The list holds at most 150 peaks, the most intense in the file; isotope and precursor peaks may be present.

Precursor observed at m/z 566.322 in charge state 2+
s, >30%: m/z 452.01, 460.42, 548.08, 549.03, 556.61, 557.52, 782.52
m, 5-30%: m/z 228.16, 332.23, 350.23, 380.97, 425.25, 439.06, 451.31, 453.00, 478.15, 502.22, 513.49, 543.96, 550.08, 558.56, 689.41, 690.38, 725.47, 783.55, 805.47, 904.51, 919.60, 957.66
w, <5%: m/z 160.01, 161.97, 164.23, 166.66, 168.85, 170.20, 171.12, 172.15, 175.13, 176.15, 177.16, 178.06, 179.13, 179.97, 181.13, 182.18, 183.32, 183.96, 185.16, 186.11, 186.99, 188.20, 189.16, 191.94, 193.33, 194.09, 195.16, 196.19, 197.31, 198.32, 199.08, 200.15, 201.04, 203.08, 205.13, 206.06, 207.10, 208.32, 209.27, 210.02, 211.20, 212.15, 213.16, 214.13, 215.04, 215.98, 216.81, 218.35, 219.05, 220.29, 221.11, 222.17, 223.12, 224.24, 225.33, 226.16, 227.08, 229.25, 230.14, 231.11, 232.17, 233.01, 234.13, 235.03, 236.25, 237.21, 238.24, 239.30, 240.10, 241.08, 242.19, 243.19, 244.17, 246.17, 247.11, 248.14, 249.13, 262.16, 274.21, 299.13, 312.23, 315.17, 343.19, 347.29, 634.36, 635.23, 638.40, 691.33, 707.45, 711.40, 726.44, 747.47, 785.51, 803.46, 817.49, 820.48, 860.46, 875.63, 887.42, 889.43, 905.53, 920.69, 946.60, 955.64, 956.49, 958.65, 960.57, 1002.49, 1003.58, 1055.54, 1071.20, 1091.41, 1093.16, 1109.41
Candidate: VLHGSNVIHR
Conf.: very strong, 99%
Modified residues: none
Elemental formula: C49H82N18O13
Theoretical neutral mass: 1130.6309 Da
Explained intensity: 36%
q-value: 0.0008
From protein: Mitogen-activated protein kinase FUS3 (FUS3, P16892)
Residues: 127-136
Observed mass: 1130.629 Da
Order taken from the database: V1-L2, N6-V7
Ions assigned:
y1: 175.13
b2: 213.16
y2: 312.23
b3-H2O: 332.23
b3: 350.23
y3: 425.25
y8-H2O 2+: 451.31
y8 2+: 460.42
parent-H2O 2+: 557.52
y5: 638.40
b7-H2O: 689.41
y6: 725.47
y6 isotope: 726.44
y7: 782.52
y7 isotope: 783.55
b8: 820.48
y8: 919.60
y8 isotope: 920.69
b9: 957.66
b9 isotope: 958.65

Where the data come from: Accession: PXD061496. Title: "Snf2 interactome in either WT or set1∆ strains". Origin (species): Saccharomyces cerevisiae. The peptides result from digestion with trypsin. Measurements were performed with Orbitrap Fusion as the instrument. Low-resolution MS/MS; allow 0.5 m/z on fragment masses.